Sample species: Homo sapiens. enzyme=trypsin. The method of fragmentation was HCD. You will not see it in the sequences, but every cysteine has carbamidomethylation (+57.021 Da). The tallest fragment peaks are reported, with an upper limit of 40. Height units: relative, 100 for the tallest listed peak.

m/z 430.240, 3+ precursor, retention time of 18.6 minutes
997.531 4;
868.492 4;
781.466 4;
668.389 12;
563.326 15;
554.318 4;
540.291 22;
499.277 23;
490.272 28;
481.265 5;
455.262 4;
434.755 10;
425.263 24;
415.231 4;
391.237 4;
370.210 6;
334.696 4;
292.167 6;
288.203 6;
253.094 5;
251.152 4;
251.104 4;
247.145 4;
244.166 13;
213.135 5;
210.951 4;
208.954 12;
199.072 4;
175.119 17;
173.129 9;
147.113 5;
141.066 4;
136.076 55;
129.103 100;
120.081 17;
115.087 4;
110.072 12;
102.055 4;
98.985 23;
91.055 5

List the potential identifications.
YKESLKDHLR (99%)

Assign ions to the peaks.
| m/z | ion |
|---|---|
| 102.055 | Imm-E |
| 110.072 | Imm-H |
| 136.076 | Imm-Y |
| 175.119 | y(1) |
| 213.135 | y(3)++ |
| 251.152 | HL internal |
| 253.094 | DH internal |
| 288.203 | y(2) |
| 292.167 | b(2) |
| 334.696 | y(5)++ |
| 391.237 | y(6)++ |
| 425.263 | y(3) |
| 434.755 | y(7)++ |
| 490.272 | y(8)-H2O++ |
| 499.277 | y(8)++ |
| 540.291 | y(4) |
| 554.318 | y(9)-H2O++ |
| 563.326 | y(9)++ |
| 668.389 | y(5) |
| 781.466 | y(6) |
| 868.492 | y(7) |
| 997.531 | y(8) |